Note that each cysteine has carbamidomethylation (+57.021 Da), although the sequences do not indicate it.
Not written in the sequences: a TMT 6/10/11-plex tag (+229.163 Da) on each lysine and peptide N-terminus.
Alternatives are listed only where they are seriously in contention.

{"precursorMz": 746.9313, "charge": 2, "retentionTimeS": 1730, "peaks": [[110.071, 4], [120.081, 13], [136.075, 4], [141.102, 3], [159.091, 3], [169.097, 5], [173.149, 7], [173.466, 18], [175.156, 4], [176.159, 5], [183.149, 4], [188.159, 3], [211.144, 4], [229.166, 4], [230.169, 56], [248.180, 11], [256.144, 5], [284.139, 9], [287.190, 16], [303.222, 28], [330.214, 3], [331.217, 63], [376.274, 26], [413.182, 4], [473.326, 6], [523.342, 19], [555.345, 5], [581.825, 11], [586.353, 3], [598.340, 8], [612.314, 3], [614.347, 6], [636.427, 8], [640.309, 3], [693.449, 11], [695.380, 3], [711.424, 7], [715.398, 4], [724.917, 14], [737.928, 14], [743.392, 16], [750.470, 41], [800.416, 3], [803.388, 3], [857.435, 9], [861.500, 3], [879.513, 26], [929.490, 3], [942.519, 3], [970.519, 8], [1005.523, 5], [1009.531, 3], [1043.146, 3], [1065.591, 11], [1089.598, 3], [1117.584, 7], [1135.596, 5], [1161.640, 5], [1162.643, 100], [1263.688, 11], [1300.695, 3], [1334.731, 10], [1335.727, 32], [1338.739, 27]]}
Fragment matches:
376.27  y(1)
523.34  y(2)
636.43  y(3)
693.45  y(4)
750.47  y(5)
879.51  y(6)
1065.59  y(7)
1162.64  y(8)
581.83  y(8) 2+
331.22  b(1)
614.35  b(3)
743.39  b(4)
800.42  b(5)
857.44  b(6)
970.52  b(7)
1117.58  b(8)
861.50  y(6)-H2O
303.22  a(1)
586.35  a(3)
715.40  a(4)
942.52  a(7)
1089.60  a(8)
737.93  prec-H2O 2+
256.14  PW-CO internal
284.14  PW internal
413.18  PWE internal
640.31  PWEGGL internal
120.08  imm F
159.09  imm W
230.17  cleaved tag
Best candidate: TPWEGGLFK (confidence 99%)
Monoisotopic mass: 1491.8491 Da
Share of listed intensity explained: 67%
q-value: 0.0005
From protein: SUMO-conjugating enzyme UBC9 (CTHT_0063140, G0SEB3)
Protein's organism: Chaetomium thermophilum
Measured neutral mass: 1491.848 Da
Order taken from the database: none

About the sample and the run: This one is from Thermochaetoides thermophila. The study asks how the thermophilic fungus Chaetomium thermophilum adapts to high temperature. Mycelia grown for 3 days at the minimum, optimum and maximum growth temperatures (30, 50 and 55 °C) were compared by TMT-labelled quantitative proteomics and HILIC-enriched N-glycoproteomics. The sample: strain: CGMCC 3.17990; material: mycelium; medium: CCM medium; time: 3 days growth; temperature: 30, 50 and 55 °C mixed in one TMT set; fraction: 16. Proteins were subjected to digestion with trypsin. Precursors were fragmented using HCD; instrument: Q Exactive Plus.